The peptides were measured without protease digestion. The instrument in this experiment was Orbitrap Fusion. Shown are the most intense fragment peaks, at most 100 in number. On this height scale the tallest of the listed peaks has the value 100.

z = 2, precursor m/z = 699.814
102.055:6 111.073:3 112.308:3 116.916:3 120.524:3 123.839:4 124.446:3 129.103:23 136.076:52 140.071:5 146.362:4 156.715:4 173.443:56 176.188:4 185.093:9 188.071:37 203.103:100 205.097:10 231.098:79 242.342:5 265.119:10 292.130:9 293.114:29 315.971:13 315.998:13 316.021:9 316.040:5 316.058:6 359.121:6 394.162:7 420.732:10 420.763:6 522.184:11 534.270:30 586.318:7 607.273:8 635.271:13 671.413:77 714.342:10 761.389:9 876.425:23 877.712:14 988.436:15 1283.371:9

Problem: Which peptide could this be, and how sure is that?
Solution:
  TEYEDNLKNSW	99%

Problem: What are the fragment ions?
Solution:
ion	m/z
y1	205.097
y2	292.130
y4	534.270
y6	761.389
y7	876.425
b2	231.098
b3	394.162
y8-NH3	988.436
a2	203.103
int EY-CO	265.119
int EY	293.114
int EDN	359.121
int YEDN	522.184
immonium E	102.055
immonium Y	136.076

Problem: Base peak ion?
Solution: The signal at m/z 203.103 corresponds to a2, namely the first 2 residues (TE), charge 1+, minus CO.

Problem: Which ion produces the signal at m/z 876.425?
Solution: What appears at m/z 876.425 is y7, namely the last 7 residues (DNLKNSW), charge 1+.

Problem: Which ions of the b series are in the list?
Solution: b2 and b3.